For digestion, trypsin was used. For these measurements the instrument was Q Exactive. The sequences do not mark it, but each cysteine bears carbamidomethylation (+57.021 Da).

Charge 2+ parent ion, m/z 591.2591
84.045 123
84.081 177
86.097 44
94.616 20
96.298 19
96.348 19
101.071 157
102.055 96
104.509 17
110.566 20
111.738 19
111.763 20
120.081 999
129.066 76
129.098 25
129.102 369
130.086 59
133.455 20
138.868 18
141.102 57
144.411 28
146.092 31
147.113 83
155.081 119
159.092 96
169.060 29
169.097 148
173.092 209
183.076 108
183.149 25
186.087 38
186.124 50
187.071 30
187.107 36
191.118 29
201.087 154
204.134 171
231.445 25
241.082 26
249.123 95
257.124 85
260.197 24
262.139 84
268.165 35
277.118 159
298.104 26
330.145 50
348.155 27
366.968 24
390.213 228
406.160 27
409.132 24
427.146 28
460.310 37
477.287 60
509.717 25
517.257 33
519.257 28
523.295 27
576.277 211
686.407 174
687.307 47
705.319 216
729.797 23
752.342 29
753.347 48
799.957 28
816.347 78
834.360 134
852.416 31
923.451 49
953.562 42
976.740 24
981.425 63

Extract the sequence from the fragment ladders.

With a charge of 2+, the precursor at m/z 591.2591 amounts to 1180.504 Da as a neutral molecule.

From a start of water plus a proton (19.018), the y ions read from the C-terminal end:
y1 147.113: +128.095 = K
y2 204.134: +57.021 = G
y3 390.213: +186.079 = W
y4 519.257: +129.044 = E
y5 576.277: +57.020 = G
y6 705.319: +129.042 = E
y7 834.360: +129.041 = E
y8 981.425: +147.065 = F
Step from the last y ion to MH+: 200.09 = perhaps A + E (order unknown)

The b ladder begins at 1.007 (a proton) and is read from the N-terminus:
b2 201.087: +200.080 = perhaps A + E (order unknown)
b3 348.155: +147.068 = F

Together the steps give [gap 200.080]FEEGEWGK, with each open stretch written as its mass.

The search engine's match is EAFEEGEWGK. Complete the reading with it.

200.080 Da is EA, whose residues add up to 200.080.
Whole peptide: calculated 1180.504 Da, measured 1180.504.

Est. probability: 99%
Peaks accounted for: {"imm(E-H2O)": 84.045, "imm(K-NH3)": 84.081, "a1": 102.055, "imm(F)": 120.081, "y1-H2O": 129.102, "y1-NH3": 130.086, "y1": 147.113, "imm(W)": 159.092, "int. EG-H2O": 169.060, "a2": 173.092, "b2-H2O": 183.076, "y2-H2O": 186.124, "int. EG": 187.071, "y2-NH3": 187.107, "b2": 201.087, "y2": 204.134, "int. FE-CO": 249.123, "int. FE": 277.118, "b3-H2O": 330.145, "b3": 348.155, "y3": 390.213, "int. FEE": 406.160, "y4": 519.257, "y5": 576.277, "y6-H2O": 687.307, "y6": 705.319, "y7-H2O": 816.347, "y7": 834.360, "y8": 981.425}